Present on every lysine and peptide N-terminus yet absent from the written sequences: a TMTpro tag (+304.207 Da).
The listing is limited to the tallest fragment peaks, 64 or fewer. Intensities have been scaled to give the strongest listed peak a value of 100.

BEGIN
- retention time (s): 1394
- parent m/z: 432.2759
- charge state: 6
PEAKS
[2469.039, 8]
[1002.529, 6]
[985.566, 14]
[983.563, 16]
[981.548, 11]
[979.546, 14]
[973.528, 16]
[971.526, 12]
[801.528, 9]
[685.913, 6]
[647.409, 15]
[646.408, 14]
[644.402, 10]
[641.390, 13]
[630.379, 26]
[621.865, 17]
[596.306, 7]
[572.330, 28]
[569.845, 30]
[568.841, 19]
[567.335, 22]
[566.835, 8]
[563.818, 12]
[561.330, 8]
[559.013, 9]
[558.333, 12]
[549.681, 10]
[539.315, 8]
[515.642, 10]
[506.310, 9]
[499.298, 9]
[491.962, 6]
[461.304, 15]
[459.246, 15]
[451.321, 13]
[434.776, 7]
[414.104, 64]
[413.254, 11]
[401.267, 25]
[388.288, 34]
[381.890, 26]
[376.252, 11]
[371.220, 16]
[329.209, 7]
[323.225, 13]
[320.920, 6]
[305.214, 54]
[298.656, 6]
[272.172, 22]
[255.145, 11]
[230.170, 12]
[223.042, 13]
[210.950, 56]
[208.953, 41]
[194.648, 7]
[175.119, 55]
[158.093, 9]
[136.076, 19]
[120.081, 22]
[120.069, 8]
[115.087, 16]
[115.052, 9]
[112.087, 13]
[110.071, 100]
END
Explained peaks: y1 (175.12) | y2 (272.17) | y4 (801.53) | y4^2 (401.27) | b8^2 (572.33) | b8^3 (381.89) | b9^2 (621.87) | b10^3 (559.01) | y1-NH3 (158.09) | y2-NH3 (255.15) | b3-NH3^2 (329.21) | b5-NH3^2 (413.25) | b7-NH3^2 (499.30) | b8-NH3^2 (563.82) | imm. R-NH3 (112.09) | tag ion (305.21)
Likeliest peptide: RGRPAATEVKIPKPR (90%)
Explained intensity: 28%
Backbone bonds with an ion: 6 of 14
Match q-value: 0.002
Protein match: PC4 and SFRS1-interacting protein (PSIP1, O75475)
Residues: 180-194
Species: Homo sapiens

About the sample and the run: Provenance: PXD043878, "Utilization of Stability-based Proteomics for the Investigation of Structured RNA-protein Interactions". Origin (species): Homo sapiens. The sample: strain: LNCaP; material: nuclear lysate. Proteins were digested with trypsin. Instrument = Orbitrap Exploris 480; fragmentation = HCD.